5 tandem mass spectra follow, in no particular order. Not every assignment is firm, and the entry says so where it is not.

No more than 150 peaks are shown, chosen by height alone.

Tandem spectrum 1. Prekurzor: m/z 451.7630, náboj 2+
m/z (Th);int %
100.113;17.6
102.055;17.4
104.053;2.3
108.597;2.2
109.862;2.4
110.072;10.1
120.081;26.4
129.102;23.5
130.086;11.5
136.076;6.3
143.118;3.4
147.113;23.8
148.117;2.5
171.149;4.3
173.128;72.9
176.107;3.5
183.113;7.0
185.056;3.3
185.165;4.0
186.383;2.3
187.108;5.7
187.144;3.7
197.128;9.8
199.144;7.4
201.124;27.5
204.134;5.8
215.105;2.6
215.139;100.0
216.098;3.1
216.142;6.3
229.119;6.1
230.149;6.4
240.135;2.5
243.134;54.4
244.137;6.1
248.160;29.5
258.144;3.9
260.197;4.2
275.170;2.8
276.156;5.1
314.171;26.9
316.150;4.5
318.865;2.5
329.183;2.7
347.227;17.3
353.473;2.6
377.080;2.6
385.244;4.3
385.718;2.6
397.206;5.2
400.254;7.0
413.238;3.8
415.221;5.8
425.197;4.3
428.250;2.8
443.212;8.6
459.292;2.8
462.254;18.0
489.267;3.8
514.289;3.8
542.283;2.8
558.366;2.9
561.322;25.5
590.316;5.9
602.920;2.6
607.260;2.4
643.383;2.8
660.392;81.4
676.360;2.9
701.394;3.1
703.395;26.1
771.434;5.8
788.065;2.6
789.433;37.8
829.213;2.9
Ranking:
#1 LEVVDVTK, 0.99
PTMs: none | Molecular formula: C40H71N9O14 | Cleavages seen: 7 of 7 | Source protein: Titin isoform X1 (ttn.1, A0AC58GHJ4) | Neutral mass: 901.511 Da
Marked peaks:
a2: 215.139
y6: 660.392
int. VT-CO: 173.128
b2: 243.134
y7: 789.433
y2: 248.160
int. VT: 201.124
int. VVD: 314.171
y5: 561.322
y1: 147.113
y1-H2O: 129.102
y4: 462.254
immonium E: 102.055
y3: 347.227
y1-NH3: 130.086
int. EVVD: 443.212
int. VV: 199.144
int. VT-H2O: 183.113
y2-H2O: 230.149
a2 isotope: 216.142
b2 isotope: 244.137
int. EV: 229.119
int. VDVT: 415.221
y7-H2O: 771.434
int. DVT: 316.150
int. VV-CO: 171.149
int. VVDV: 413.238
y1 isotope: 148.117

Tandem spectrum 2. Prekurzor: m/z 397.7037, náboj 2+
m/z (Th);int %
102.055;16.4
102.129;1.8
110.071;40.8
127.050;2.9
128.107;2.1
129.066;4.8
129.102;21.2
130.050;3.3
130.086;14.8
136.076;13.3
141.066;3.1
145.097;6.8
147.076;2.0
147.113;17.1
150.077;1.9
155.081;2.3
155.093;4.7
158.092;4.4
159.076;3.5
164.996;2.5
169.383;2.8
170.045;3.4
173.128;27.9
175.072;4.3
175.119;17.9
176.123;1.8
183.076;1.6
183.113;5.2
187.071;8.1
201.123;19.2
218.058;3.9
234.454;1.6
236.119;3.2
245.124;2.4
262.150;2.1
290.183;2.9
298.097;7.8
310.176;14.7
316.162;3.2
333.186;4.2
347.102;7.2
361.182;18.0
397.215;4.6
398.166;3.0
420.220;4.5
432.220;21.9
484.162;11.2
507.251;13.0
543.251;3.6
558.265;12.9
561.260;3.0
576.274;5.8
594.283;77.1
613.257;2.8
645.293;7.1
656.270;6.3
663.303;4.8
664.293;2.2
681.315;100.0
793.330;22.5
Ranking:
#1 ISSSSASR, 0.99
PTMs: none | Molecular formula: C30H55N11O14 | Cleavages seen: 7 of 7 | Neutral mass: 793.393 Da
Marked peaks:
y7: 681.315
y6: 594.283
a2: 173.128
b2: 201.123
y1: 175.119
y5: 507.251
y6-H2O: 576.274
b2-H2O: 183.113
y7-H2O: 663.303
y4: 420.220
y1-NH3: 158.092
int. SS: 175.072
y3: 333.186
int. SA: 159.076
y3-NH3: 316.162
int. SA-H2O: 141.066
y2-NH3: 245.124
y7-NH3: 664.293
y2: 262.150
int. SS-CO: 147.076
y1 isotope: 176.123

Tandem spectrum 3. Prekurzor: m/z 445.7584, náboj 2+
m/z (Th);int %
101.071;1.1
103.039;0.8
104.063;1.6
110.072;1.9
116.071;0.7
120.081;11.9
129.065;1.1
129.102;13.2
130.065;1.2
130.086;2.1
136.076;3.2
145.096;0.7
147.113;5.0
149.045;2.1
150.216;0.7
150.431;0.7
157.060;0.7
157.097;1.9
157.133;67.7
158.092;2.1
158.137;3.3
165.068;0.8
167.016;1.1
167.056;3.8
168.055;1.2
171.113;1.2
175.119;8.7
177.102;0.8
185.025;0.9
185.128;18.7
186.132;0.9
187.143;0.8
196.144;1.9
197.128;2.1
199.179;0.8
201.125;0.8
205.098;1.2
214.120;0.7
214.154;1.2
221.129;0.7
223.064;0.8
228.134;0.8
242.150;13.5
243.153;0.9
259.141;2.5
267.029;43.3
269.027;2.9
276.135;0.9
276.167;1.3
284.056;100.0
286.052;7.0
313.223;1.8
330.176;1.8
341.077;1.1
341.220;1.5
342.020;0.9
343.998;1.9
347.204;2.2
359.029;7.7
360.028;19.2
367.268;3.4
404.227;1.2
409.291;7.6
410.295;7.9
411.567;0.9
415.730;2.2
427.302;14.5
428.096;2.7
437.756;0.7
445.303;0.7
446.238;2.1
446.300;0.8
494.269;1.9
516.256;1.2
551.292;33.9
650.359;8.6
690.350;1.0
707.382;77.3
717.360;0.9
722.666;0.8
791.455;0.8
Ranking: not identified
Neutral mass: 889.502 Da

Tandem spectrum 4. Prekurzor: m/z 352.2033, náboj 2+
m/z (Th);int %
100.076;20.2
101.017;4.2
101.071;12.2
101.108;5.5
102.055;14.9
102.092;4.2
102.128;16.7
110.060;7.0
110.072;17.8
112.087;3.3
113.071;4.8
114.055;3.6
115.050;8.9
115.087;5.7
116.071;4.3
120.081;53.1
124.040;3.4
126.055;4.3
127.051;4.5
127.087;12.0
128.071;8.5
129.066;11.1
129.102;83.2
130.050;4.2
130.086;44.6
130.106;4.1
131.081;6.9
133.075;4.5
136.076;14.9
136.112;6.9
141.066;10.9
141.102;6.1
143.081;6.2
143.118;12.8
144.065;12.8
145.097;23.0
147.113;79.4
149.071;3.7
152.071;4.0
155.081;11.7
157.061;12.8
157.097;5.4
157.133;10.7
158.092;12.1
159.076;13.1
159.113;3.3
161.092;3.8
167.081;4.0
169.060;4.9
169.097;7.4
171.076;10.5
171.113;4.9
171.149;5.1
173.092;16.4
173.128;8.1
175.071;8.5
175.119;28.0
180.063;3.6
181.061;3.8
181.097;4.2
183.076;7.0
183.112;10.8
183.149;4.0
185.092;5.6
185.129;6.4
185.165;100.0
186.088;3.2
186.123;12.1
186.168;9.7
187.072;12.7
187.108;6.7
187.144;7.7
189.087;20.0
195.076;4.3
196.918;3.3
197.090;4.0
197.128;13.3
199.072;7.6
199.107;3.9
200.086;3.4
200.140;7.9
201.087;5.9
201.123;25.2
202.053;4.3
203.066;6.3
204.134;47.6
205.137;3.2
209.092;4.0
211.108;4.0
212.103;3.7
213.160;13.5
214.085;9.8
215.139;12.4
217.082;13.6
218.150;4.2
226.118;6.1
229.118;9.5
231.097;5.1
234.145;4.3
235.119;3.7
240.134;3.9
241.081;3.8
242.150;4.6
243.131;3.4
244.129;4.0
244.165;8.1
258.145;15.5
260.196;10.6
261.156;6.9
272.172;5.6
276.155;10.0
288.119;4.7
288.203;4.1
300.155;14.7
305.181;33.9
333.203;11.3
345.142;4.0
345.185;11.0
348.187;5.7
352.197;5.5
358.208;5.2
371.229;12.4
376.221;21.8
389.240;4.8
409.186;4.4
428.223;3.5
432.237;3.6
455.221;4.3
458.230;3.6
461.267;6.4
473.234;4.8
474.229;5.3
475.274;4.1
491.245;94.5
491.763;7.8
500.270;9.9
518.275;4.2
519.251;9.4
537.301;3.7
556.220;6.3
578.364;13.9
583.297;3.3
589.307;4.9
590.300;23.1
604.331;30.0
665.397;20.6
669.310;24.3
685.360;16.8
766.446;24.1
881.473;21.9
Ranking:
#1 VIDATGK, 0.95
PTMs: none | Molecular formula: C30H54N8O11 | Cleavages seen: 6 of 6 | Neutral mass: 702.392 Da
Marked peaks:
a2: 185.165
y5: 491.245
y1-H2O: 129.102
y1: 147.113
y2: 204.134
y1-NH3: 130.086
y3: 305.181
y6: 604.331
y4: 376.221
int. IDA: 300.155
b2: 213.160
y2-H2O: 186.123
b5: 500.270
a2 isotope: 186.168
y2-NH3: 187.108
immonium K: 101.108
y4-H2O: 358.208
y5-H2O: 473.234
int. DAT: 288.119
y1-H2O isotope: 130.106
int. DATG: 345.142
y2 isotope: 205.137

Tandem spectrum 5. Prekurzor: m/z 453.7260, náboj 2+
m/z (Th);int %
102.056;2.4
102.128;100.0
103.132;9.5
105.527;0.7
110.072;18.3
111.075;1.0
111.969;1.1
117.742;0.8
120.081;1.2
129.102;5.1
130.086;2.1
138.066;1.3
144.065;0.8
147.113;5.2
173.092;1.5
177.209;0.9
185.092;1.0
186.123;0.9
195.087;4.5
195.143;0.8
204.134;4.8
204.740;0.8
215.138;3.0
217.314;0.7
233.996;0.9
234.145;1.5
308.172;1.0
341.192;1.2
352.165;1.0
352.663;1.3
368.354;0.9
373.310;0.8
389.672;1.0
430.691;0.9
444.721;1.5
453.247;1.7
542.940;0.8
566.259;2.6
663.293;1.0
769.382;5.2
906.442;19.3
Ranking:
#1 HGLEEHGK, 0.98
PTMs: none | Molecular formula: C38H59N13O13 | Cleavages seen: 6 of 7 | Source protein: Gap junction alpha-1 protein (gja1, O57474) | Neutral mass: 905.437 Da
Marked peaks:
parent: 906.442
immonium H: 110.072
y7: 769.382
y1: 147.113
y1-H2O: 129.102
y2: 204.134
b2: 195.087
b5: 566.259
immonium E: 102.056
y1-NH3: 130.086
parent-H2O^2: 444.721
y3: 341.192
b6^2: 352.165
b3: 308.172
immonium H isotope: 111.075
y2-H2O: 186.123

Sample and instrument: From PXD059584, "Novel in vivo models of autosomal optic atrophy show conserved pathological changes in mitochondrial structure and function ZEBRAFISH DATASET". The sample comes from Danio rerio. Sample details: material: larval heads. Cleavage enzyme: trypsin. For these measurements the instrument was Q Exactive. Charge deconvolution was applied to those fragments whose charge was readable.